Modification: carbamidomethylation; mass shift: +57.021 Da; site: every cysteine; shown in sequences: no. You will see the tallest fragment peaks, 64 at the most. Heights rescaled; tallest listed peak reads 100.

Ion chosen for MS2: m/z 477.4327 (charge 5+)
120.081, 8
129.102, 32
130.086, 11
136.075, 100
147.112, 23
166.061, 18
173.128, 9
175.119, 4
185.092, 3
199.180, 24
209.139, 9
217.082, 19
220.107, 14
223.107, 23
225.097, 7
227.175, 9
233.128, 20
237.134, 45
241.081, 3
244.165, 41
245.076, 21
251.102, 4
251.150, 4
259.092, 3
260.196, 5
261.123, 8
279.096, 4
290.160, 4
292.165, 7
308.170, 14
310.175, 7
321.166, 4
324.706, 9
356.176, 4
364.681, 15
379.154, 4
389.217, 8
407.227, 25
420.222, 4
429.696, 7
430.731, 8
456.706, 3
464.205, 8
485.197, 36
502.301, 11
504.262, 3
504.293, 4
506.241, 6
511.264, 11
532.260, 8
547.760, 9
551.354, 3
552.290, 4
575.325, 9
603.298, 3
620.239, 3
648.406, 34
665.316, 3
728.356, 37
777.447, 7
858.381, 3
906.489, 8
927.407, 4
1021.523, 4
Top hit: VHAVHSHADGTSYDEEPYKIK
P(correct): 0.99
Mods: none
Elemental formula: C105H155N29O35
Monoisotopic mass: 2382.1240 Da
Error: +1.3 ppm
Share of listed intensity explained: 44%
Bonds covered: 11 of 20
Protein: Dolichyl-diphosphooligosaccharide--protein glycosyltransferase subunit WBP1 (WBP1, P33767)
Residues: 267-287
Taxon: Saccharomyces cerevisiae
Measured neutral mass: 2382.127 Da
Assigned peaks: immonium Y at 136.075, b2 at 237.134, y5 at 648.406, y1-H2O at 129.102, y1 at 147.112, b3 at 308.170, y1-NH3 at 130.086, int. PYKI at 502.301, y8++ at 511.264, y5++ at 324.706, a2 at 209.139, b11-H2O++ at 547.760, int. PYK at 389.217, y7 at 906.489, y6 at 777.447, b10++ at 506.241, y2 at 260.196, b8++ at 420.222, b3-H2O at 290.160, y8 at 1021.523, y4 at 551.354

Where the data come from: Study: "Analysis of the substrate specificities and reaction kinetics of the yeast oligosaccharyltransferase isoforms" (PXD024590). Organism(s): Saccharomyces cerevisiae. Conditions of this sample: strain: BY4742 derivative; material: purified oligosaccharyltransferase complex; genotype: OST3 complex only (ost6 deletion, OST3 overexpression, OST4-1D4 tag); extract: tryptic peptides, EndoH deglycosylated. The protein sample was treated with trypsin for digestion. Acquisition details: instrument Q Exactive, fragmentation HCD.